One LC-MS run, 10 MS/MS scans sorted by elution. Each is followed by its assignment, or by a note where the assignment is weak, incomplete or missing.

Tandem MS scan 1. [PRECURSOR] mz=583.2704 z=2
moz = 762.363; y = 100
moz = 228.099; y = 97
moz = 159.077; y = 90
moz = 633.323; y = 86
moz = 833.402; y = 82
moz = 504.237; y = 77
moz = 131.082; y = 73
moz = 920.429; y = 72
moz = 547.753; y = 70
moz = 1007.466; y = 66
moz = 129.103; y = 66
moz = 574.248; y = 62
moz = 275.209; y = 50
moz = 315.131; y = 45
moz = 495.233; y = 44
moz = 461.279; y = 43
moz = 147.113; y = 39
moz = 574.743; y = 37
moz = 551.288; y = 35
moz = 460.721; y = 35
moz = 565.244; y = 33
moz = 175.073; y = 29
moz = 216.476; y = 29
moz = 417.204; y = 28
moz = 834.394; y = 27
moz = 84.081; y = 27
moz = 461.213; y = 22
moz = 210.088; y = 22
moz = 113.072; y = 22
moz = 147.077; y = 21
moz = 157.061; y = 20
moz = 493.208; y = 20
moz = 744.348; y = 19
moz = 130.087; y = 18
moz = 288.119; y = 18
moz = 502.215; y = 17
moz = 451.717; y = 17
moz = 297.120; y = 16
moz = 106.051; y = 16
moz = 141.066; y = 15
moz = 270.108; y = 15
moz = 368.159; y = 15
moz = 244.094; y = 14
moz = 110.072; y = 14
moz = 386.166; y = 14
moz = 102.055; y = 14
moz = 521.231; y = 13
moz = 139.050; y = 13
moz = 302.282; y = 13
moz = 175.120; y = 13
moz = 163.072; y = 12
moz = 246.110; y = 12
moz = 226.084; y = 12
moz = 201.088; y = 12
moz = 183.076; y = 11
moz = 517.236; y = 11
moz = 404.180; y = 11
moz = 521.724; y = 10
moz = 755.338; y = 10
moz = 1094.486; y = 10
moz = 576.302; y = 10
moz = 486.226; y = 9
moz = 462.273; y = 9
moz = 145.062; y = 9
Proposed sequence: ASSSAEGDGEKK, 99%
Mods: none; Molecular formula: C45H76N14O22; Error: +0.3 ppm; Intensity explained: 70%; Cleavages seen: 9 of 11; Species: Ectocarpus siliculosus; Stretches of unproven order: D8-E10
Peak identities:
  84.08 imm K-NH3
  102.06 imm E
  129.10 y1-H2O+
  130.09 y1-NH3+
  131.08 a2+
  141.07 b2-H2O+
  147.08 int(SS-CO)
  147.11 y1+
  157.06 int(SS-H2O)
  159.08 b2+
  175.07 int(SS)
  183.08 int(AE-H2O)
  201.09 int(AE)
  228.10 b3-H2O+
  246.11 b3+
  270.11 int(SAE-H2O)
  275.21 y2+
  288.12 int(SAE)
  315.13 b4-H2O+
  386.17 b5-H2O+
  404.18 b5+
  417.20 y8++
  451.72 y9-H2O++
  460.72 y9++
  495.23 y10-H2O++
  504.24 y10++
  547.75 y11++
  576.30 y5+
  633.32 y6+
  744.35 y7-H2O+
  762.36 y7+
  833.40 y8+
  920.43 y9+
  1007.47 y10+

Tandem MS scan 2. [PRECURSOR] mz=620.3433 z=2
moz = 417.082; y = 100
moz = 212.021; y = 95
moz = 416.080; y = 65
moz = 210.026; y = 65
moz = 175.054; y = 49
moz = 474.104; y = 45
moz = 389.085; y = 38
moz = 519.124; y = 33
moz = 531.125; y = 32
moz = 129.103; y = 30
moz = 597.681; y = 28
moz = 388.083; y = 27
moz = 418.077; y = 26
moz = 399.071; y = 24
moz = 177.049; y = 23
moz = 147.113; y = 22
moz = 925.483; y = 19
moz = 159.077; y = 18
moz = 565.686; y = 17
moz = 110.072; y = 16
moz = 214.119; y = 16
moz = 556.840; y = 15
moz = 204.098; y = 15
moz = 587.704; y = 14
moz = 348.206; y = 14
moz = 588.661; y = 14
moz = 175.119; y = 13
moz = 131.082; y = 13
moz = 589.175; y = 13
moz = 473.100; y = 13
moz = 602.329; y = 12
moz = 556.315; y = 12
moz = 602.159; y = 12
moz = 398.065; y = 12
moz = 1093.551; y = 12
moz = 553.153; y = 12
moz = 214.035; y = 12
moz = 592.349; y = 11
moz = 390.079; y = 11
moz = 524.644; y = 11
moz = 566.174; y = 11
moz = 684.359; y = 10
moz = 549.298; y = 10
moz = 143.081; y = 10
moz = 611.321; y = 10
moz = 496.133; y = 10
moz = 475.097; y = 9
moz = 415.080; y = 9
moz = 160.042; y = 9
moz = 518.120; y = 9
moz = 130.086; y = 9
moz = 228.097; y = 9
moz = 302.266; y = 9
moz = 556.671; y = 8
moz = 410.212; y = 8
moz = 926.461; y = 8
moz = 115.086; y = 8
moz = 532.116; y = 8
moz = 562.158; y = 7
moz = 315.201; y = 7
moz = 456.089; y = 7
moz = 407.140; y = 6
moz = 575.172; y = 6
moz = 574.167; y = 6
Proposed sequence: AAAVSRPASGGPAK, 55%
Peak identities:
  115.09 a2+
  129.10 y1-H2O+
  130.09 y1-NH3+
  143.08 b2+
  147.11 y1+
  214.12 b3+
  315.20 y3+
  549.30 y12++
  556.32 b6+
  684.36 y8+
  925.48 b11+
  1093.55 b13+

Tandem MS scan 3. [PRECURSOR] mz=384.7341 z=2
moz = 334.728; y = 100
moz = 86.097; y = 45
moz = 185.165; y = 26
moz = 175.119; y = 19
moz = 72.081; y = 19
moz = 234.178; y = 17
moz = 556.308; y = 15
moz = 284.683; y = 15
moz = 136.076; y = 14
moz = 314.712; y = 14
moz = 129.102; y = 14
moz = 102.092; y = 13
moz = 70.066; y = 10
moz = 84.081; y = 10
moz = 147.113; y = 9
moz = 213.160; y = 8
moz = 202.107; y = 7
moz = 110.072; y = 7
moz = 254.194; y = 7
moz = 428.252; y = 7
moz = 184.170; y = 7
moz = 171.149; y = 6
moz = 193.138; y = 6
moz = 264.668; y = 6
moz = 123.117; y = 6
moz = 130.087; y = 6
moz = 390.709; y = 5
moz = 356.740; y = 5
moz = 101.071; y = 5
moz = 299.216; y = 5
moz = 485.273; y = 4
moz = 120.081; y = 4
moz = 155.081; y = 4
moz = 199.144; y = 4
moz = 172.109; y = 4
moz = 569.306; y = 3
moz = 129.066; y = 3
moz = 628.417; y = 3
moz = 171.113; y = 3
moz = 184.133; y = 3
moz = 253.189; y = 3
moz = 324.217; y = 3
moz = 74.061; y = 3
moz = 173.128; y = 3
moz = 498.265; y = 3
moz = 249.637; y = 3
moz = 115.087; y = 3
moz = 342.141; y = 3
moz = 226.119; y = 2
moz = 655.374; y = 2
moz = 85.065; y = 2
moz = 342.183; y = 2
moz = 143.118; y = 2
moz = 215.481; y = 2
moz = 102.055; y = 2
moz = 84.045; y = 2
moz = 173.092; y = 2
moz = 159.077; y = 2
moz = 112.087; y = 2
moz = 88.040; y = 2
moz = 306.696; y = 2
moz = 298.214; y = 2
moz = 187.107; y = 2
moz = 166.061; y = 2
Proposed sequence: IVASGPPK, 60%; alternatively IVAGPPSK, 20%
Peak identities under the best match:
  70.07 imm P
  72.08 imm V
  84.08 imm K-NH3
  86.10 imm L/I
  129.10 y1-H2O+
  130.09 y1-NH3+
  147.11 y1+
  185.17 a2+
  213.16 b2+
  428.25 b5+
  485.27 y5+
  556.31 y6+
  655.37 y7+

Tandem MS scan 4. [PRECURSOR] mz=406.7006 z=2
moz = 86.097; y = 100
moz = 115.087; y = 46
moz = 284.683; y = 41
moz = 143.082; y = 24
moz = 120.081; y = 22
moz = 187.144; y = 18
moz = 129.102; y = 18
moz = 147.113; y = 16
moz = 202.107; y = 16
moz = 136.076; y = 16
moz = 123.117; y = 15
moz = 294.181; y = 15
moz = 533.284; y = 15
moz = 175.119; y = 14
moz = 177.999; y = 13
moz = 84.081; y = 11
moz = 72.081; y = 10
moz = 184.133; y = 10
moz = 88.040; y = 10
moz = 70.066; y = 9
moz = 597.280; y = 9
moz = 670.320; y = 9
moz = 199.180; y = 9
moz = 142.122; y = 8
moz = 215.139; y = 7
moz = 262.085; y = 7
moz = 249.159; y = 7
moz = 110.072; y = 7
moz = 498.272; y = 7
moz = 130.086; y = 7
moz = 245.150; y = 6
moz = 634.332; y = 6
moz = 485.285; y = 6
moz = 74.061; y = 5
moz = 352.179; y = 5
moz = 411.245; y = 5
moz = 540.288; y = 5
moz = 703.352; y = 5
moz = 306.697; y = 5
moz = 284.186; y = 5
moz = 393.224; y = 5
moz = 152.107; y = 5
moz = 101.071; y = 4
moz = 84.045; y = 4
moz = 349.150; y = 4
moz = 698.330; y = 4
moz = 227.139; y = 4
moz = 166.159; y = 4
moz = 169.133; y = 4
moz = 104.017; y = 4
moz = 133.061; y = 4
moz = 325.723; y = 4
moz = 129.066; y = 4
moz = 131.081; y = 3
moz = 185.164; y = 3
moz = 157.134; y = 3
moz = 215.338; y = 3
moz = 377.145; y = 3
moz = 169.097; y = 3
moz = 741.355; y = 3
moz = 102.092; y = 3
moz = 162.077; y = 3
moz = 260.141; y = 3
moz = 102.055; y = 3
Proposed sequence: AAGN[Deamidated]GFFK, 98%
Mods: deamidation on N4; Molecular formula: C38H53N9O11; Error: +0.2 ppm; Intensity explained: 27%; Cleavages seen: 5 of 7; Species: Ectocarpus siliculosus; Stretches of unproven order: G3-N4, G5-F6
Peak identities:
  84.08 imm K-NH3
  115.09 a2+
  120.08 imm F
  129.10 y1-H2O+
  130.09 y1-NH3+
  143.08 b2+
  147.11 y1+
  294.18 y2+
  377.15 int(GN[Deamidated]GF)
  498.27 y4+
  670.32 y6+
  741.36 y7+

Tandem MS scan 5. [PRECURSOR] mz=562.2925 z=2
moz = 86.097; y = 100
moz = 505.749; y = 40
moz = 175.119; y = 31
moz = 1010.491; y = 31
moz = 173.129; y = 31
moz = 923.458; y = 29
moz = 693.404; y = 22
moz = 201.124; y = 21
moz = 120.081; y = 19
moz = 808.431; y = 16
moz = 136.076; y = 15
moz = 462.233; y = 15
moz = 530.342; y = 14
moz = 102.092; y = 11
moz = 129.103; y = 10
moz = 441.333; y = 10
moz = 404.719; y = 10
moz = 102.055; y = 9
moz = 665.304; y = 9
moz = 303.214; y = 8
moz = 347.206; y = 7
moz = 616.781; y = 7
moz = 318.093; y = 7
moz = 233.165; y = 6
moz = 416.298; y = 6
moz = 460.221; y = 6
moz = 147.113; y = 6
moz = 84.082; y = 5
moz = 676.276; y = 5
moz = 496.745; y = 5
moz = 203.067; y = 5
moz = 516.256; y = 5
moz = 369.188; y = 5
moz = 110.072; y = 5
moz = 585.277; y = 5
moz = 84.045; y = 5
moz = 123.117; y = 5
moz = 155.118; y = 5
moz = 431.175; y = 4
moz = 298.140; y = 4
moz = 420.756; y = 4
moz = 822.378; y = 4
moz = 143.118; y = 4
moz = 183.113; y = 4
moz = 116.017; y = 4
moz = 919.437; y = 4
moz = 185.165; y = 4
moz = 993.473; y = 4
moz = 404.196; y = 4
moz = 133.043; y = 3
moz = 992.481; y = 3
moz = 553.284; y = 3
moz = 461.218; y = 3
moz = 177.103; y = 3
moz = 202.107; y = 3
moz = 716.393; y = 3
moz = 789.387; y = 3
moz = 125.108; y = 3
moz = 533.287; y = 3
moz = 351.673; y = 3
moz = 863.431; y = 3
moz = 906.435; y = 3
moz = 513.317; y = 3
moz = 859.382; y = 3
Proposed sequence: LSDDYNLKR, 99%
Mods: none; Molecular formula: C48H78N14O17; Error: +3.1 ppm; Intensity explained: 70%; Cleavages seen: 8 of 8; Species: Ectocarpus siliculosus; Stretches of unproven order: none
Peak identities:
  84.08 imm K-NH3
  86.10 imm L/I
  136.08 imm Y
  173.13 a2+
  175.12 y1+
  183.11 b2-H2O+
  201.12 b2+
  203.07 int(SD)
  298.14 b3-H2O+
  303.21 y2+
  318.09 int(SDD)
  347.21 y5++
  404.72 y6++
  416.30 y3+
  431.18 b4+
  462.23 y7++
  496.75 y8-H2O++
  505.75 y8++
  513.32 y4-NH3+
  530.34 y4+
  553.28 precursor-H2O++
  693.40 y5+
  808.43 y6+
  906.44 y7-NH3+
  923.46 y7+
  992.48 y8-H2O+
  993.47 y8-NH3+
  1010.49 y8+

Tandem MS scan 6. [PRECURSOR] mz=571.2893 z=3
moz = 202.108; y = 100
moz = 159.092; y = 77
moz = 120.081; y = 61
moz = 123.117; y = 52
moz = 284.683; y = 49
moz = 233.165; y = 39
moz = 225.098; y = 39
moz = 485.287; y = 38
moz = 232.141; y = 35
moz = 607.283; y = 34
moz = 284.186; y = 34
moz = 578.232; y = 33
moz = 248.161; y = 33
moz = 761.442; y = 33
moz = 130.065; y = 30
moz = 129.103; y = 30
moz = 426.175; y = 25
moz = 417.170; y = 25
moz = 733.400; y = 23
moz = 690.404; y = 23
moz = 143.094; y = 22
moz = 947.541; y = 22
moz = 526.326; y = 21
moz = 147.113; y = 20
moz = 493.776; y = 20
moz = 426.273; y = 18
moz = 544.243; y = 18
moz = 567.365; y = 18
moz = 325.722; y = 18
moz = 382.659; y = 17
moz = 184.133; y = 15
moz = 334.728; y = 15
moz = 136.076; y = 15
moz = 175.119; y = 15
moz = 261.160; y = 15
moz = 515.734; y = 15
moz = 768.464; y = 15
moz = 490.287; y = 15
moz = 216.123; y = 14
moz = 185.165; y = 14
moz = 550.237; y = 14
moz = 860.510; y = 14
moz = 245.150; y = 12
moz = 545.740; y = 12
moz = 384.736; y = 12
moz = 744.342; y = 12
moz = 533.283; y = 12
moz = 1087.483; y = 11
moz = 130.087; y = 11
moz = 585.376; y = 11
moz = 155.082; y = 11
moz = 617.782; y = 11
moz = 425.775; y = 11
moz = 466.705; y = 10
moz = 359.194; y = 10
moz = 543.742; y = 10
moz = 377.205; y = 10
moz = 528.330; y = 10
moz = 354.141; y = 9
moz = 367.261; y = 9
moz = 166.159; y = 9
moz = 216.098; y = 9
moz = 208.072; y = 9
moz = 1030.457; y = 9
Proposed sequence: SHTDHWSVASLLETK with an M+1 precursor, 99%
Mods: none; Molecular formula: C75H115N21O25; Intensity explained: 34%; Cleavages seen: 10 of 14; Species: Ectocarpus siliculosus; Stretches of unproven order: S1-H2, T3-H5, S10-L11
Peak identities:
  129.10 y1-H2O+
  130.09 y1-NH3+
  147.11 y1+
  159.09 imm W
  225.10 b2+
  248.16 y2+
  354.14 int(HTD)
  359.19 y3-H2O+
  377.21 y3+
  382.66 b6++
  417.17 b7-H2O++
  426.18 b7++
  466.71 b8-H2O++
  490.29 y4+
  545.74 b10-H2O++
  550.24 a5+
  578.23 b5+
  690.40 y6+
  761.44 y7+
  860.51 y8+
  947.54 y9+

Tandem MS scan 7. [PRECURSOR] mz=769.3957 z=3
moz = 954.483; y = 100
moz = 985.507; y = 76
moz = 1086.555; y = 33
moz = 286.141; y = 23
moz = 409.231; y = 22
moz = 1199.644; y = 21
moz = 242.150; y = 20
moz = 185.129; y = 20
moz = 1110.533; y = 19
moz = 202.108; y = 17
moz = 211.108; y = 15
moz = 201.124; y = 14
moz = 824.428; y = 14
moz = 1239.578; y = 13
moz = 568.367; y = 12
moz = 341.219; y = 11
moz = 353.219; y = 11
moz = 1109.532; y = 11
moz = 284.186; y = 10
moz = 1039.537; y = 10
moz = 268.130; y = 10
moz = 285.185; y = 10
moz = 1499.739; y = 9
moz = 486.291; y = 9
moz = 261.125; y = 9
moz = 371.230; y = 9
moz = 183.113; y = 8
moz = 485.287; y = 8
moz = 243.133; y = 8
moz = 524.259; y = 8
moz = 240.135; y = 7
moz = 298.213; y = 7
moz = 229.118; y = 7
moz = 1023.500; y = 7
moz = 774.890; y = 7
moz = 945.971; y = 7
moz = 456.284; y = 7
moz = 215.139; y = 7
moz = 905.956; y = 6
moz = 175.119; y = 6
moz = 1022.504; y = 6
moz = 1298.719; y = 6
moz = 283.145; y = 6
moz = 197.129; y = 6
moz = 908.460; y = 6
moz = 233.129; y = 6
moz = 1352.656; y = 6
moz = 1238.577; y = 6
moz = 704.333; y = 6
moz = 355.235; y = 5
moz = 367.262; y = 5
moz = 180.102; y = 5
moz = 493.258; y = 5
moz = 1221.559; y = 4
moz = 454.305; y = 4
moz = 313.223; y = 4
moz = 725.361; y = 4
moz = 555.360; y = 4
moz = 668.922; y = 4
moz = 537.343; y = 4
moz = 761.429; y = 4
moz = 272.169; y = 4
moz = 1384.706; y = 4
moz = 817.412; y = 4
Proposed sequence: unassigned

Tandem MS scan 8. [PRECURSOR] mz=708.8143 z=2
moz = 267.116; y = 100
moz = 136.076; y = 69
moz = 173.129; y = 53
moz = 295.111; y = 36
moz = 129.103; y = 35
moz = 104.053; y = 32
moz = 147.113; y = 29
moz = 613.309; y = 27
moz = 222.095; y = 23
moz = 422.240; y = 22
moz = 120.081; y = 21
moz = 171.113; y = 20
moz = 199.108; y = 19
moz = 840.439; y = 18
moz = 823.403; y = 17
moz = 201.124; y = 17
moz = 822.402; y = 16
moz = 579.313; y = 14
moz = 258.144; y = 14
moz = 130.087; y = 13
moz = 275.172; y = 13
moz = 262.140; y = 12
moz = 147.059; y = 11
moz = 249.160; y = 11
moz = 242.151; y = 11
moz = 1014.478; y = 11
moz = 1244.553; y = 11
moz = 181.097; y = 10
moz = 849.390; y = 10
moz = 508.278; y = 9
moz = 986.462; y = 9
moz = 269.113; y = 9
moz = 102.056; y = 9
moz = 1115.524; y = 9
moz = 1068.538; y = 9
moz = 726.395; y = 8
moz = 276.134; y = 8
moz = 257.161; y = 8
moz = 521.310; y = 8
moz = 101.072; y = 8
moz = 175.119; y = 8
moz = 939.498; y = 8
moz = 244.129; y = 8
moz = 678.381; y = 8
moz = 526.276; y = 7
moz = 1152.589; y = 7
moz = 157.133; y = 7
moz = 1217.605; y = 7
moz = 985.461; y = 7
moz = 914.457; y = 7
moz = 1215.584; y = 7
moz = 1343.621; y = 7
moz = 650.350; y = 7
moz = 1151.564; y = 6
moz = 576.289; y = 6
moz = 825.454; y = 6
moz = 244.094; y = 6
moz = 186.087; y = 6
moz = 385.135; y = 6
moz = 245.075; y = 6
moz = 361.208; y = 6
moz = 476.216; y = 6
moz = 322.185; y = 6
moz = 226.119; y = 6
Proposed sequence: EDGTC[Propionamide]NLSGFFR, 90%
Mods: propionamide on C5; Molecular formula: C60H89N17O21S; Error: +0.1 ppm; Intensity explained: 16%; Cleavages seen: 9 of 11; Species: Ectocarpus siliculosus; Stretches of unproven order: E1-D2, G9-F10
Peak identities:
  102.06 a1+
  120.08 imm F
  175.12 y1+
  245.08 b2+
  322.19 y2+
  385.14 b4-H2O+
  526.28 y4+
  613.31 y5+
  726.40 y6+
  823.40 y7-NH3+
  840.44 y7+
  1014.48 y8+
  1115.52 y9+

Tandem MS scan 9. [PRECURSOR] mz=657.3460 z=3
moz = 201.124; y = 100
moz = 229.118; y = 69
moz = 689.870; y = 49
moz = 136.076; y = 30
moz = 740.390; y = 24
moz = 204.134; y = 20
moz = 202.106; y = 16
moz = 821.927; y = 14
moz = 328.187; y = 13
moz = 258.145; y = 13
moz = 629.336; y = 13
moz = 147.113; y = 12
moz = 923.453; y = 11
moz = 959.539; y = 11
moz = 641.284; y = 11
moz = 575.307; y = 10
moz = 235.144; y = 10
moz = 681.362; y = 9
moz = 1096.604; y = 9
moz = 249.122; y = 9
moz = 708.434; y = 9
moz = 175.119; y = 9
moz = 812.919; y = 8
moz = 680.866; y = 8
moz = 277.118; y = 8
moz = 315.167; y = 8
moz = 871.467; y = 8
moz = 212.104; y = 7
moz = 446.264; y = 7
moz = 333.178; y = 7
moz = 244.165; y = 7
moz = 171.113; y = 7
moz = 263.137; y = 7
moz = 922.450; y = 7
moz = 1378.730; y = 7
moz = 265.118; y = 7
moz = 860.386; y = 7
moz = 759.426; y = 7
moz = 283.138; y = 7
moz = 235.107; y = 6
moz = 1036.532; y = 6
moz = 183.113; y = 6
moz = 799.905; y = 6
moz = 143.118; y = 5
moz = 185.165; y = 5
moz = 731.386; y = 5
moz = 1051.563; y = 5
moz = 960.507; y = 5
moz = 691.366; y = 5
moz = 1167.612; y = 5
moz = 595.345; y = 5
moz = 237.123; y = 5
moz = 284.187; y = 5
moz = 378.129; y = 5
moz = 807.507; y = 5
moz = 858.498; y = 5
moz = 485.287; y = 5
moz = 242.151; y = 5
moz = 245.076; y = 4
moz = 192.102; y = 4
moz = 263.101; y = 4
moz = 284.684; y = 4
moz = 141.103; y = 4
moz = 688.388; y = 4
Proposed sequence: SGIIGALNNGLVHYSYYK with an M+1 precursor, 45%
Peak identities:
  136.08 imm Y
  147.11 y1+
  237.12 y3++
  258.15 b3+
  740.39 b15-NH3++
  799.91 y14++
  821.93 b16-NH3++
  860.39 y6+

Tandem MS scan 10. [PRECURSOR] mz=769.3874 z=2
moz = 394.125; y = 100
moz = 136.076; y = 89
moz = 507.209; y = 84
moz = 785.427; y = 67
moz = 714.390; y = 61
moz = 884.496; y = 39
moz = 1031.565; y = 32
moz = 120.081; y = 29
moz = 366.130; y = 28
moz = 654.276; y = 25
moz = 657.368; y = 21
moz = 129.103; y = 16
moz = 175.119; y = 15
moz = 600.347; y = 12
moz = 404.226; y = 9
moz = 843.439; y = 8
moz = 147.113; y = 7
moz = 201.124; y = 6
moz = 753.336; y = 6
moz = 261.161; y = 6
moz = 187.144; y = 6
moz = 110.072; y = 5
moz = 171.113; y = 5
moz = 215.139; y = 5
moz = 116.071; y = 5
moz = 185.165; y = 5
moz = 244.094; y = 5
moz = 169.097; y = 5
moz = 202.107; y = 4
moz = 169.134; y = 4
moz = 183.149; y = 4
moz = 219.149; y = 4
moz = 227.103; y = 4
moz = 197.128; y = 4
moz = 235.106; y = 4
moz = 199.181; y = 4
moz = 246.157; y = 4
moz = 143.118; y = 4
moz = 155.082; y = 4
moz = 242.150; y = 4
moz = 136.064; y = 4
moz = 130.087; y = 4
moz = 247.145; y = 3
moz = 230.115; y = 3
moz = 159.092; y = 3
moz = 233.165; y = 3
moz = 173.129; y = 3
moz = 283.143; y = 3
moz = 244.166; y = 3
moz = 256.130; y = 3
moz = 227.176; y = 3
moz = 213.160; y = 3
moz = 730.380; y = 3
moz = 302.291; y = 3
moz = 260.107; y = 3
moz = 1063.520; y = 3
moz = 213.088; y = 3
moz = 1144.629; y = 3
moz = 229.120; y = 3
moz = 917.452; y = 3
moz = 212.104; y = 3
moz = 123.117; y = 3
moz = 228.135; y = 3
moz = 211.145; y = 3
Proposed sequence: [Formyl]-SDYLFVAGGPVGTAR, 85%
Mods: formylation on the N-terminus; Molecular formula: C69H104N18O22; Error: +1.9 ppm; Intensity explained: 80%; Cleavages seen: 10 of 14; Species: Ectocarpus siliculosus; Stretches of unproven order: S1-Y3, P10-V11, G12-T13
Peak identities:
  120.08 imm F
  136.08 imm Y
  143.12 int(VA-CO)
  155.08 int(GP)
  169.13 int(PV-CO)
  171.11 int(VA)
  175.12 y1+
  197.13 int(PV)
  212.10 int(GGP)
  219.15 int(FV-CO)
  228.14 int(VAG)
  230.12 int(GTA)
  233.17 int(LF-CO)
  246.16 y2+
  247.15 int(FV)
  261.16 int(LF)
  366.13 a3+
  394.13 b3+
  404.23 y4+
  507.21 b4+
  600.35 y6+
  654.28 b5+
  657.37 y7+
  714.39 y8+
  785.43 y9+
  884.50 y10+
  1031.57 y11+

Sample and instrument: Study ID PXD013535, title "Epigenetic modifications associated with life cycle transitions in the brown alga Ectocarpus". organism=Ectocarpus siliculosus. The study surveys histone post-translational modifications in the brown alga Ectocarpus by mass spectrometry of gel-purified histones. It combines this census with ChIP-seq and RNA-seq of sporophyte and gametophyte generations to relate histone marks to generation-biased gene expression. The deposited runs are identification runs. Sample conditions: strain: Ec32; material: histones from isolated nuclei; extract: acid-extracted histones, SDS-PAGE gel band, protease digest. Proteolysis was carried out with trypsin. MS instrument: Q Exactive HF-X | fragmentation: HCD.